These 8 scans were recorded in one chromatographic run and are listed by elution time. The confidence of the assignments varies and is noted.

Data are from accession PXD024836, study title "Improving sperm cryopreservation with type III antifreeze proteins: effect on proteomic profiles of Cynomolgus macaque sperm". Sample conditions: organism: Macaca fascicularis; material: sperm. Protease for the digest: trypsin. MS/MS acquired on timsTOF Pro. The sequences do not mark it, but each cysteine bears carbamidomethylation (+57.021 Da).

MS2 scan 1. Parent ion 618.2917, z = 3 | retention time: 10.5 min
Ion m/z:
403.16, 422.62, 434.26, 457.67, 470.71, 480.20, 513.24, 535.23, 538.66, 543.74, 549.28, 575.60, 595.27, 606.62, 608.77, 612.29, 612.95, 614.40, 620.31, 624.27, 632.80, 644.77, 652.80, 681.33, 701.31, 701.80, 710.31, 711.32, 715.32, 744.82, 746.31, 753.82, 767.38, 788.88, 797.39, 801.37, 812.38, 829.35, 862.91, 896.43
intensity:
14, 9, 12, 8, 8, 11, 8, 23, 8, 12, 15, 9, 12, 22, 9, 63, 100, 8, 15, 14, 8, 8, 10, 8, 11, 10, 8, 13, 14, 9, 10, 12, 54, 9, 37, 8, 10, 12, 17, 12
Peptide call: QMS[-18.0106]QRESKEFADSISK - very low, 35%; else QMSQRES[-18.0106]KEFADSISK - very low, 25%; else QMSQRE[-18.0106]SKEFADSISK - very low, 20%
Ion assignments (first sequence): 434.26 is y4, 470.71 is b8-NH3++, 535.23 is b9-NH3++, 543.74 is b9++, 549.28 is y5, 575.60 is y15+++, 595.27 is b5-H2O, 608.77 is b10-NH3++, 612.29 is parent-H2O+++, 620.31 is y6, 652.80 is b11++, 701.31 is b12-H2O++, 701.80 is b12-NH3++, 710.31 is b12++, 744.82 is b13-H2O++, 753.82 is b13++, 767.38 is y7, 788.88 is y14-NH3++, 797.39 is y14++, 801.37 is b14-H2O++, 829.35 is b7, 862.91 is y15++, 896.43 is y8

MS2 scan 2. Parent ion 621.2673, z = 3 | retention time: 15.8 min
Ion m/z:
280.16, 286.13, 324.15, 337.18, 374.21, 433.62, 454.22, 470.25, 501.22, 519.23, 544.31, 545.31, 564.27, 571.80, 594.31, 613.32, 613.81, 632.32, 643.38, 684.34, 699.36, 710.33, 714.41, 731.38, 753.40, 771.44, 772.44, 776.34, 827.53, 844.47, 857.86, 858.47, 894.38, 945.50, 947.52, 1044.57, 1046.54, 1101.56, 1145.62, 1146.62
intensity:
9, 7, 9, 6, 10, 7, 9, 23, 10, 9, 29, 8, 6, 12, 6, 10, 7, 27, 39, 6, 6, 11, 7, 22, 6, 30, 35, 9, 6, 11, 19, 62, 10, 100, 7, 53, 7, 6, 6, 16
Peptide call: FYNNHAFEEQ[-17.0265]EPPEK - very low, 30%
Ion assignments: 470.25 is y4, 710.33 is y6, 776.34 is y13++, 857.86 is y14++, 894.38 is b7

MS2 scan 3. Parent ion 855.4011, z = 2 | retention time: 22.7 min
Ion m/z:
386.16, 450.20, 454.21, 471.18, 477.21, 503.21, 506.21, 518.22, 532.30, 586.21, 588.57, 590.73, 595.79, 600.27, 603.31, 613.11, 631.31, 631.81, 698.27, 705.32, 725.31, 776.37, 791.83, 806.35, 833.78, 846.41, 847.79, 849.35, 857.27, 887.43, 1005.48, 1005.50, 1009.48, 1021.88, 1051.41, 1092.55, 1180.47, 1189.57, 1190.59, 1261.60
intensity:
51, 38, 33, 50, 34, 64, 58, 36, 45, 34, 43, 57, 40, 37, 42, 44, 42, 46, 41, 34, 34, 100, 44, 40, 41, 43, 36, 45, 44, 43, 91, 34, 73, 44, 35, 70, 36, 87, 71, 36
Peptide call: SAYQAPSPPAHSGFHR - high, 85%
PTMs: none
Calculated mass: 1708.8070 Da
Intensity explained: 29%
Backbone bonds with an ion: 6 of 15
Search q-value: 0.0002
Peptide ends: one end was not made by the enzyme
Ion assignments: 450.20 is b4, 503.21 is b5-H2O, 600.27 is b6-H2O, 603.31 is y5, 705.32 is b7, 776.37 is y14++, 846.41 is parent-H2O++, 1005.50 is y9, 1092.55 is y10, 1189.57 is y11

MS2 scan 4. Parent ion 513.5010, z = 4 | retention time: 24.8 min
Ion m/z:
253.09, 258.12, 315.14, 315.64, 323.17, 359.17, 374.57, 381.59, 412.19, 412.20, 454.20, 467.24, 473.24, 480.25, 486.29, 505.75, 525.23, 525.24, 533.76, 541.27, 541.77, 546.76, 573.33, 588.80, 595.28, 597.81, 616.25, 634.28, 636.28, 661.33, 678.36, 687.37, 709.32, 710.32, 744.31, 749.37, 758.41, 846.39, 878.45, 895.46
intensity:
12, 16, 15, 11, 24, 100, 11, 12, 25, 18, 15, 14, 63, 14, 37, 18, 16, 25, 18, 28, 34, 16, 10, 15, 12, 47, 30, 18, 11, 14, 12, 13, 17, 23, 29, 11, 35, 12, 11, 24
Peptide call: QFT[-18.0106]PCQLLADHANSPNKK - moderate, 80%
Ion assignments: 253.09 is internal-DH, 258.12 is b2-H2O, 359.17 is b3, 486.29 is y4, 505.75 is y9++, 541.27 is y10++, 541.77 is y10++ iso1, 573.33 is y5, 588.80 is y11-H2O++, 597.81 is y11++, 616.25 is b5, 687.37 is y6, 744.31 is b6, 758.41 is y7, 878.45 is y8-NH3, 895.46 is y8

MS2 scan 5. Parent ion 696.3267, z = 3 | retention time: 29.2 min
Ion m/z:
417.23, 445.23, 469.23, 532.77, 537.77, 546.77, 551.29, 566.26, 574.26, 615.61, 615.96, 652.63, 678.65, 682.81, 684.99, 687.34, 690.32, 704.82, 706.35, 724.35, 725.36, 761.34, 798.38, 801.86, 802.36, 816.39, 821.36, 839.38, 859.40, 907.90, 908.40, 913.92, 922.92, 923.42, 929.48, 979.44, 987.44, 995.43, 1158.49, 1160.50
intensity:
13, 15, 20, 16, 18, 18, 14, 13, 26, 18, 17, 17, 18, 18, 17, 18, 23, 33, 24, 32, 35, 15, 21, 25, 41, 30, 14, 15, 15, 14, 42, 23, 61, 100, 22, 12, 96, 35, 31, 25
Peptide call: LEELGHHIYSS[-18.0106]DSSFEVR - low, 60%; else LEELGHHIYSSD[-18.0106]SSFEVR - very low, 15%
Ion assignments (first sequence): 445.23 is internal-LGHH, 537.77 is b9-H2O++, 546.77 is b9++, 690.32 is parent-H2O+++, 704.82 is y12++, 706.35 is y6-H2O, 724.35 is y6, 798.38 is b7-H2O, 801.86 is y14++, 802.36 is y14++ iso1, 816.39 is b7, 839.38 is y7, 908.40 is y8, 913.92 is y16-H2O++, 922.92 is y16++, 923.42 is y16++ iso1, 929.48 is b8, 987.44 is y17++, 995.43 is y9, 1158.49 is y10

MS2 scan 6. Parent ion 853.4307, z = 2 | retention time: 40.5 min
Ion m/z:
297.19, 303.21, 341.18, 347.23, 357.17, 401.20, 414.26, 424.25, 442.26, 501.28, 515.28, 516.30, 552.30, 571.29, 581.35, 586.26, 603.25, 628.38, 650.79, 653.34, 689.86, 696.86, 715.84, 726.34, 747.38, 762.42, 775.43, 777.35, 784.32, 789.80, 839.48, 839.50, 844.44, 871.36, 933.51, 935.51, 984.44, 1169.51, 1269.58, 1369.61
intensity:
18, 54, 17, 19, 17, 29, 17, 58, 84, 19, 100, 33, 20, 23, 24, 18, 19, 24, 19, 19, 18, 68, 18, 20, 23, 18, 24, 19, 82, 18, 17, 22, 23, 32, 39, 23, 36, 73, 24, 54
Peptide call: VDVSSN[+0.9840]GLGTFIPDKR - moderate, 80%
Ion assignments: 303.21 is y2, 341.18 is internal-PDK, 401.20 is b4, 515.28 is y9-NH3++, 552.30 is y10++, 603.25 is b6, 628.38 is y5, 653.34 is y12++, 696.86 is y13++, 775.43 is y6, 844.44 is parent-H2O++, 933.51 is y8

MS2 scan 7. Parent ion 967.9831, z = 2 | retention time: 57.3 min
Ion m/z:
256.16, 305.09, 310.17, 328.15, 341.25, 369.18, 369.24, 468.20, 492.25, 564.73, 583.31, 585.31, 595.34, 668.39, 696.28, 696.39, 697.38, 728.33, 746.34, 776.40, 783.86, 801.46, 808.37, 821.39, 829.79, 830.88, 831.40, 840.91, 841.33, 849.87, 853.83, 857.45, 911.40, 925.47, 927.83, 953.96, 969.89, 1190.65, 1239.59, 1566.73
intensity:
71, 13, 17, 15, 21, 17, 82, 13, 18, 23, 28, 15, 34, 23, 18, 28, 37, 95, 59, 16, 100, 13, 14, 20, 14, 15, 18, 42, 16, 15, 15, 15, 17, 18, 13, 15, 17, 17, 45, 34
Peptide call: LAALPETPPAIDW[+15.9949]AYYK - very low, 35%
Ion assignments: 256.16 is b3, 310.17 is y2, 328.15 is internal-PET, 341.25 is a4, 369.24 is b4, 595.34 is b6, 668.39 is a7, 696.39 is b7, 746.34 is y5, 783.86 is y13++, 831.40 is y14-H2O++, 1239.59 is y10, 1566.73 is y13

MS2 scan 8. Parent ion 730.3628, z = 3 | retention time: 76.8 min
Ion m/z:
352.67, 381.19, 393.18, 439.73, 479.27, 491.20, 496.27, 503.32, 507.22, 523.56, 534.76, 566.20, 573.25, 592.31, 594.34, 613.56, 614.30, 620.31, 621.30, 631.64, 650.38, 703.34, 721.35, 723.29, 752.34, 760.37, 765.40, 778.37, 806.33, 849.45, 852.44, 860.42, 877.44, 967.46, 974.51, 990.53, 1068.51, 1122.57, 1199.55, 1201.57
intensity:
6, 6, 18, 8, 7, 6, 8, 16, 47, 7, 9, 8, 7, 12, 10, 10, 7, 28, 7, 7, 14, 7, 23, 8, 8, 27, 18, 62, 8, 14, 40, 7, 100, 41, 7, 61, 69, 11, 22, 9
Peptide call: [+27.9949]-NLHNITGVLMTDSDFVSAVK - high, 90%
PTMs: formylation on the N-terminus
Calculated mass: 2188.0834 Da
Intensity explained: 81%
Backbone bonds with an ion: 13 of 19
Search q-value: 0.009
Ion assignments: 352.67 is b6-NH3++, 393.18 is b3, 503.32 is y5, 507.22 is b4, 534.76 is y10++, 592.31 is a5, 620.31 is b5, 650.38 is y6, 703.34 is b6-H2O, 721.35 is b6, 760.37 is b7-H2O, 765.40 is y7, 778.37 is b7, 849.45 is a8, 852.44 is y8, 860.42 is b8-NH3, 877.44 is b8, 967.46 is y9, 990.53 is b9, 1068.51 is y10, 1199.55 is y11